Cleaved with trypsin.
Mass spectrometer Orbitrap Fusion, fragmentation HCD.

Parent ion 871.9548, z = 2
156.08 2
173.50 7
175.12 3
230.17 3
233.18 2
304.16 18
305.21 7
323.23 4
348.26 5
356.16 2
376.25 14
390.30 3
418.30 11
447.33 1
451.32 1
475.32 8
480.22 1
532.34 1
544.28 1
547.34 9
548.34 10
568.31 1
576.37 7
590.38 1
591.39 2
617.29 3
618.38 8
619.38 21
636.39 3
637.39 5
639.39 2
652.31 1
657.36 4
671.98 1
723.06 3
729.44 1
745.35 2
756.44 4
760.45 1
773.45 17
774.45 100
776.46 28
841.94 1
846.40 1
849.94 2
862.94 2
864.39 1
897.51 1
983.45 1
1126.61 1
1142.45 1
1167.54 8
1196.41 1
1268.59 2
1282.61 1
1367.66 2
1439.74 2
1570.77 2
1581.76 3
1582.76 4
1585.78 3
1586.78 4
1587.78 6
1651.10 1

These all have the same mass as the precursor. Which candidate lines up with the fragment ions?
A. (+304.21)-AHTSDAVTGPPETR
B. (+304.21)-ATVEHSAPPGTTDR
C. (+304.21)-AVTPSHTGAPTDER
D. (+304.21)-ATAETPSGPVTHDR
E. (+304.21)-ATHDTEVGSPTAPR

C; (+304.21)-AVTPSHTGAPTDER. Compare the matched b and y ions: 4 for A, 5 for B, 16 for C, 4 for D and 3 for E.

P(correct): 99%
Ions assigned: y1 = 175.12, y2 = 304.16, tag ion = 305.21, a1 = 348.26, b1 = 376.25, a2 = 447.33, b2 = 475.32, internal PSHTG = 480.22, b3 = 576.37, y5 = 617.29, y7 = 745.35, b5 = 760.45, y8 = 846.40, p-H2O++ = 862.94, b6 = 897.51, y9 = 983.45, b9 = 1126.61, y11 = 1167.54, y12 = 1268.59, y13 = 1367.66, b12 = 1439.74